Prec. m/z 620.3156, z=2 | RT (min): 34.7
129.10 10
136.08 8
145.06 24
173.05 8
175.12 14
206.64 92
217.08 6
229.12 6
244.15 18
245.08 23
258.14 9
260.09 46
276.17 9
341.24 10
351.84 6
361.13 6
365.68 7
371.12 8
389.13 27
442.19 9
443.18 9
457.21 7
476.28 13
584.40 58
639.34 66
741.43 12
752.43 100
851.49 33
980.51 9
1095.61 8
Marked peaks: 136.08 = Y immonium; 145.06 = b_2; 173.05 = internal GD; 175.12 = y_1; 217.08 = internal DE-CO; 229.12 = internal EV; 245.08 = internal DE; 260.09 = b_3; 276.17 = y_2; 361.13 = a_4; 371.12 = b_4-H2O; 389.13 = b_4; 476.28 = y_4; 639.34 = y_5; 752.43 = y_6; 851.49 = y_7
Likeliest peptide: SGDEVLYSLTR
Chance of being right: 0.99
Lower-ranked matches: none in contention
Modifications: none
Formula: C53H86N14O20
Theoretical neutral mass: 1238.6143 Da
Share of listed intensity explained: 60%
Bonds covered: 8 of 10
Organism: Pyrococcus furiosus
Measured neutral mass: 1238.617 Da
Order taken from the database: S1-G2, S8-L9

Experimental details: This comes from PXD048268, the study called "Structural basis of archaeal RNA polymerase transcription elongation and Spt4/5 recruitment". The material is from Pyrococcus furiosus. Sample details: strain: HisOnly; material: His-tag affinity eluate from cell lysate; genotype: plasmid expressing 6xHis-tag only; treatment: pulldown bait: His-tag only (control); time: 12 hours growth; medium: half-strength SME with yeast extract, peptone, pyruvate; setting: 95 °C, anaerobic. Protease: trypsin. MS instrument: Q Exactive HF.